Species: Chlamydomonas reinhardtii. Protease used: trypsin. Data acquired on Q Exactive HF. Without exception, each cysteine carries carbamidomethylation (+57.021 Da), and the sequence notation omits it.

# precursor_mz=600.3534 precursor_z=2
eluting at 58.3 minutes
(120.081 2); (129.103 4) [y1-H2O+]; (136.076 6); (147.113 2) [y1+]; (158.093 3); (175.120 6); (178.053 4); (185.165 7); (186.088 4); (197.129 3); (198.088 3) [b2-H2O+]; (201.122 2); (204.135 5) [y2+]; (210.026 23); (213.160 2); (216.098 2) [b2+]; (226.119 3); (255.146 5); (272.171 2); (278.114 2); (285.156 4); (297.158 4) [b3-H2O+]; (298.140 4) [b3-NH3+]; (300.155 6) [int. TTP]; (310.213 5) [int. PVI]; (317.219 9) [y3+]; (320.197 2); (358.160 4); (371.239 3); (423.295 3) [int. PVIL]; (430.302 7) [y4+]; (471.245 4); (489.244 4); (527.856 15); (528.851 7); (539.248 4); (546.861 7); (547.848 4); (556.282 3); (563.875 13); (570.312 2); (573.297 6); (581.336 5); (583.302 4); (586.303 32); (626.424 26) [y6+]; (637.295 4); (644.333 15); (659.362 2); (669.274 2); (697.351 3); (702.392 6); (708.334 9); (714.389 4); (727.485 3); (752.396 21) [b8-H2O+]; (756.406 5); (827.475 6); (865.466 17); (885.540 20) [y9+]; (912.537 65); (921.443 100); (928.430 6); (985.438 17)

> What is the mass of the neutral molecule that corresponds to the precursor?
Take the m/z, subtract 1.00728, multiply what remains by 2, and you get 1198.692 Da.

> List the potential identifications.
QSVGTTPVILGK
Certainty: very strong

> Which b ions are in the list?
b2.

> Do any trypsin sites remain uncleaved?
No, none.

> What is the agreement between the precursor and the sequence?
The computed m/z is 600.3533; the error is therefore +0.1 ppm.

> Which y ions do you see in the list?
y1, y2, y3, y4, y6 and y9.